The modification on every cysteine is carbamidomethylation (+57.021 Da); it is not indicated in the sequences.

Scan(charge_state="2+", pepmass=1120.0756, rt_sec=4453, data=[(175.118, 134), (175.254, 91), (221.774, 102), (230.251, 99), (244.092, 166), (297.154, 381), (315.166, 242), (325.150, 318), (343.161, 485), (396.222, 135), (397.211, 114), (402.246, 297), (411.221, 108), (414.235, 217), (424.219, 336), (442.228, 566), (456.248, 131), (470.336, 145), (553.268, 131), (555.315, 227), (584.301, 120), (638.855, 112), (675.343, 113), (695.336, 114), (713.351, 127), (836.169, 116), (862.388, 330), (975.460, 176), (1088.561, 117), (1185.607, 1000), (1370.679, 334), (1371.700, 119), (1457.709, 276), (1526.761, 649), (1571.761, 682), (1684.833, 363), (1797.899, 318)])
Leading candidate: EGGVVIINSGQPLLSEEDVQR
Confidence: very high
Next best: n/a
Chemical formula: C95H159N27O35; Precursor mass error: -5.6 ppm; Share of listed intensity explained: 72%; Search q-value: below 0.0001; Observed mass: 2238.137 Da; Residues the ladder does not order: E1-G3, G10-Q11, S15-D18, V19-Q20
Annotated peaks: [(175.118, "y1"), (244.092, "b3"), (315.166, "a4"), (325.150, "b4-H2O"), (343.161, "b4"), (396.222, "int(GQPL)"), (402.246, "y3"), (414.235, "a5"), (424.219, "b5-H2O"), (442.228, "b5"), (555.315, "b6"), (584.301, "y10-H2O++"), (862.388, "y7"), (975.460, "y8"), (1088.561, "y9"), (1185.607, "y10"), (1370.679, "y12"), (1457.709, "y13"), (1571.761, "y14"), (1684.833, "y15"), (1797.899, "y16")]

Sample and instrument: Derived from Nitrospira moscoviensis. The sample: run type: fraction series; strain: M-1; genome: NZ_CP011801.1; material: cells; medium: NOB mineral salts medium with nitrite; setting: membrane bioreactor, steady state; extract: soluble protein fraction, high pH reversed-phase fractionated; fraction: high pH fraction 8. Digestion of the proteins employed trypsin. Spectra from Q Exactive.